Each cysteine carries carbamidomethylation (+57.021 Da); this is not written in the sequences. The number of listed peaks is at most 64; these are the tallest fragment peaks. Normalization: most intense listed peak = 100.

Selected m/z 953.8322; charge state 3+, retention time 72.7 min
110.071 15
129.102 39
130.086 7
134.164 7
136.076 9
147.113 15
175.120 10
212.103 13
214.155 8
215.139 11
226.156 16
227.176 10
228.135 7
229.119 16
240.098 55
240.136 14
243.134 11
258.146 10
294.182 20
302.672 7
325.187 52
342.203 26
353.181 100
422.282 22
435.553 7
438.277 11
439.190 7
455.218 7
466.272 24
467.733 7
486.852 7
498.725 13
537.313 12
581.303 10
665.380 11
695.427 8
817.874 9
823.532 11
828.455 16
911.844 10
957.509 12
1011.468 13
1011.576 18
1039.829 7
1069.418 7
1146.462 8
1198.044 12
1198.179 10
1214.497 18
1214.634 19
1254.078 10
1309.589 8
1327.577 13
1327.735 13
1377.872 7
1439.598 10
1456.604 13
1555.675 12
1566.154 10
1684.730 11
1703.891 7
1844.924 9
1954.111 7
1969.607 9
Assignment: (pyro)-QQILDEKPKLQVELEQEYQDKFK
Confidence in the match: fairly high, 90%
Monoisotopic mass: 2858.4702 Da
Precursor mass error: +1.6 ppm
Explained intensity: 46%
From protein: 1-phosphatidylinositol 4,5-bisphosphate phosphodiesterase beta-1 (PLCB1, Q9NQ66)
Location: 1133-1155
Taxon: Homo sapiens
Matched peaks:
m/z 147.113: y1
m/z 294.182: y2
m/z 422.282: y3
m/z 537.313: y4
m/z 665.380: y5
m/z 240.098: b2
m/z 353.181: b3
m/z 466.272: b4
m/z 581.303: b5
m/z 129.102: y1-H2O
m/z 130.086: y1-NH3
m/z 212.103: a2
m/z 325.187: a3
m/z 438.277: a4
m/z 342.203: int ILD
m/z 136.076: imm Y

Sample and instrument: Sample source (organism): Homo sapiens. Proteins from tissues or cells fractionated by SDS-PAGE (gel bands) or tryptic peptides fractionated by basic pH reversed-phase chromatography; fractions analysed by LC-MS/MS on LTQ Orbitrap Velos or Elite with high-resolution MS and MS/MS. Sample conditions: clinical group: histologically normal; time: adult; material: frontal cortex; extract: basic reversed-phase peptide fractionation; method: basic reversed-phase fractionation, LTQ Orbitrap Elite; fraction: 19. Digest: trypsin. Fragmentation | HCD.